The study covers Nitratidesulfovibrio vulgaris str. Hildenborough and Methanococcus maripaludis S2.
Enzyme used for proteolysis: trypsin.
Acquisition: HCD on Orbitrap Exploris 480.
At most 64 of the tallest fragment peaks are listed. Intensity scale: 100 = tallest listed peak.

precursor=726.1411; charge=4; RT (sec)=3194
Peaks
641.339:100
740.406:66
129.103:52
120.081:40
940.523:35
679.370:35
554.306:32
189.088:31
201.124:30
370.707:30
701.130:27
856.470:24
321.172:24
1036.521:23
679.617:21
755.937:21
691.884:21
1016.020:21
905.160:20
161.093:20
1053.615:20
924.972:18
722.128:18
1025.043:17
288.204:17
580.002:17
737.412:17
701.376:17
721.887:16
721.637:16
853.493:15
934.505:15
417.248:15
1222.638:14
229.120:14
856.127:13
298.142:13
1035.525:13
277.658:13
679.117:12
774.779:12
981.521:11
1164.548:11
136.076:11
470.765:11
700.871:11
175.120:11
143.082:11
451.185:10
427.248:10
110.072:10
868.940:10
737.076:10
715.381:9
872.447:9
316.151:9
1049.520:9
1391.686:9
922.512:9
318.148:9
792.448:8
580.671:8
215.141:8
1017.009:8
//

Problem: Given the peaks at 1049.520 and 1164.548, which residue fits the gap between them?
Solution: The spacing of 115.028 matches aspartate (D), whose residue mass is 115.027.

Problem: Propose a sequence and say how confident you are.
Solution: {"TSFDELKEVDNLKSEILSIVSHELR": "99%"}

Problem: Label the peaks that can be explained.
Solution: {"Imm-H": 110.072, "Imm-F": 120.081, "a2": 161.093, "y1": 175.120, "b2": 189.088, "int LS": 201.124, "int EV": 229.120, "y4(2+)": 277.658, "y2": 288.204, "b3-18": 318.148, "y5(2+)": 321.172, "y6(2+)": 370.707, "y3": 417.248, "y7(2+)": 427.248, "b4": 451.185, "y8(2+)": 470.765, "y4": 554.306, "y15(3+)": 580.002, "y5": 641.339, "y23(4+)": 679.117, "y23(4+)+i": 679.370, "y23(4+)+2i": 679.617, "y12(2+)": 691.884, "prec-18(4+)": 721.637, "prec-17(4+)": 721.887, "y19(3+)": 737.076, "y19(3+)+i": 737.412, "y6": 740.406, "y13(2+)": 755.937, "y20(3+)": 774.779, "y7": 853.493, "y22(3+)": 856.127, "y23(3+)": 905.160, "y8-18": 922.512, "b16(2+)": 924.972, "y8": 940.523, "b17(2+)": 981.521, "b18-18(2+)": 1016.020, "b18(2+)": 1025.043, "b9": 1049.520, "y9": 1053.615, "b10": 1164.548, "b12": 1391.686}